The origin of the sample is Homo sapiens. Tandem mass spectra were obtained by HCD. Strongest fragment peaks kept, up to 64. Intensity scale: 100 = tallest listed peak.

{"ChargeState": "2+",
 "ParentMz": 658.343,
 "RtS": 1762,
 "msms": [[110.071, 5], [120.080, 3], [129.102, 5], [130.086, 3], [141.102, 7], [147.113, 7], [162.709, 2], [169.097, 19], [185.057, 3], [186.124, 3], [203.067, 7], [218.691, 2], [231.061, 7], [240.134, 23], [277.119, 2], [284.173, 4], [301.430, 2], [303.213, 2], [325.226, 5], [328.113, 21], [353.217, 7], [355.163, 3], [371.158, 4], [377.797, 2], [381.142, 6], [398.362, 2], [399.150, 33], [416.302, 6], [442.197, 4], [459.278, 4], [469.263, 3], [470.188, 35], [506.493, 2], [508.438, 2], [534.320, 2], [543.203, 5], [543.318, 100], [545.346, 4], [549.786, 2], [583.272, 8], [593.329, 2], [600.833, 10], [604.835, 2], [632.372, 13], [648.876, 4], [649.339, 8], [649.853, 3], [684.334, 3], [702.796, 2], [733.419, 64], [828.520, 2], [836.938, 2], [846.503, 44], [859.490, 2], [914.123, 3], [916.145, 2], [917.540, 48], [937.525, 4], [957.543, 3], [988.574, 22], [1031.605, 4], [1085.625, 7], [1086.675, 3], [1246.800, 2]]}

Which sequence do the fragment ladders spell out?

Since the precursor at m/z 658.343 has charge 2+, its neutral mass is 1314.671 Da.

y series (read from the C-terminus; start 19.018, water plus a proton):
y1 147.113: +128.095 = K
y2 303.213: +156.100 = R
y3 416.302: +113.089 = L/I
y5 632.372: +216.070 = maybe D + T, or E + S; order not shown
y6 733.419: +101.047 = T
y7 846.503: +113.084 = L/I
y8 917.540: +71.037 = A
y9 988.574: +71.034 = A
y10 1085.625: +97.051 = P
Spacing between the final y ion and MH+: 230.05 = perhaps D + D

b ladder, read from the N-terminal end, beginning with a proton (1.007):
b2 231.061: +230.054 = perhaps D + D
b3 328.113: +97.052 = P
b4 399.150: +71.037 = A
b5 470.188: +71.038 = A
b6 583.272: +113.084 = L/I

That gives <230.054>PAALT<216.070>LRK; these steps do not settle the rest. Each L may be isoleucine.

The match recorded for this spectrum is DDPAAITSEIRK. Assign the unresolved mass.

The gap of 230.054 is DD, calculated 230.054.
The gap of 216.070 is SE, calculated 216.075.
Total: 1314.678 Da calculated, 1314.671 Da from the precursor.

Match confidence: 99%
Ion assignments: y1-H2O = 129.102 | y1-NH3 = 130.086 | internal PA-CO = 141.102 | y1 = 147.113 | internal PA = 169.097 | a2 = 203.067 | b2 = 231.061 | internal PAA = 240.134 | y2 = 303.213 | b3 = 328.113 | internal PAAI = 353.217 | internal DPAA = 355.163 | a4 = 371.158 | b4-H2O = 381.142 | b4 = 399.150 | y3 = 416.302 | y8++ = 459.278 | b5 = 470.188 | y10++ = 543.318 | b6 = 583.272 | y11++ = 600.833 | y5 = 632.372 | p-H2O++ = 649.339 | y6 = 733.419 | y7 = 846.503 | y8 = 917.540 | y9 = 988.574 | y10 = 1085.625